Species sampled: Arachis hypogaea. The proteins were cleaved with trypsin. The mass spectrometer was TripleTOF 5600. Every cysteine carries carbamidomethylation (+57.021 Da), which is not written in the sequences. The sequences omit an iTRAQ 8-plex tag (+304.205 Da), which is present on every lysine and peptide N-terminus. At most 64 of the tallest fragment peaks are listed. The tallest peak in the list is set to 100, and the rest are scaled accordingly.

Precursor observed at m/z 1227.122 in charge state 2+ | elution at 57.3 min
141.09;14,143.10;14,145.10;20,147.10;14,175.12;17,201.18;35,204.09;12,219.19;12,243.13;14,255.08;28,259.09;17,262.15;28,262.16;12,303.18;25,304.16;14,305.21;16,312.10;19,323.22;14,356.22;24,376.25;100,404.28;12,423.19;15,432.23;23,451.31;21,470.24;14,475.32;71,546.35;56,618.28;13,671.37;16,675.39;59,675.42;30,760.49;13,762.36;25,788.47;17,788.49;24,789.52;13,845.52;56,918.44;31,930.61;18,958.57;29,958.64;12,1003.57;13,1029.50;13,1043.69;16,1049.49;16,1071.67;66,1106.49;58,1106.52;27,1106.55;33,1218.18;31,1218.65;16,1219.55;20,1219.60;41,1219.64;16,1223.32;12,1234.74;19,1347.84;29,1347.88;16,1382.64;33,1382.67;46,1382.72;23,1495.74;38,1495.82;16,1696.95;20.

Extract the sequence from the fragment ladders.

A precursor at m/z 1227.122 with charge 2+ means a neutral mass of 2452.229 Da.

y ions: C-terminus first, starting mass water plus a proton (19.018):
y1 175.12: +156.10 = R
y? 303.18: +128.06 = possibly Q, or A + G (order not shown)
y? 432.23: +129.05 = E
y? 618.28: +186.05 = possibly A + D, or E + G (order not shown)
y? 918.44: +300.16 = an unresolved gap
y? 1049.49: +131.05 = M
y? 1495.74: +446.25 = an unresolved gap
Subtracting the last y ion from MH+: 957.50 = an unresolved gap

b series, N-terminal residue first, counted from a proton (1.007):
b1 376.25: +375.24 = A with the terminal +304.21
b2 475.32: +99.07 = V
b3 546.35: +71.03 = A
b4 675.39: +129.04 = E
b5 788.49: +113.10 = L/I
b6 845.52: +57.03 = G
b8 1071.67: +226.15 = a mass that would fit L/I + L/I
b9 1234.74: +163.07 = Y
b10 1347.84: +113.10 = L/I

From b 845.52, y 1495.74 and the neutral mass: 112.98 = L/I
From b 1071.67, y 1495.74 and the neutral mass: 113.17 = L/I
From b 1347.84, y 1049.49 and the neutral mass: 56.91 = G

From these steps alone: AVAELGLLYLGM<300.16><186.05>E<128.06>R. L = Leu or Ile.

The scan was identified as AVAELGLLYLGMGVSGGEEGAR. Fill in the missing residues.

Gap 300.16 -> GVSG (300.143)
Gap 186.05 -> GE (186.064)
Gap 128.06 -> GA (128.059)
The whole peptide comes to 2452.294 Da, against 2452.229 measured.

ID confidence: 99%
Annotated peaks:
y1 175.12
y3 303.18
tag ion 305.21
b1 376.25
y4 432.23
b2 475.32
b3 546.35
y6 618.28
b4 675.39
b5 788.49
b6 845.52
y10 918.44
b7 958.57
y11 1049.49
b8 1071.67
y12 1106.49
prec-NH3 2+ 1218.65
y13 1219.55
b9 1234.74
b10 1347.84
y14 1382.64
y15 1495.74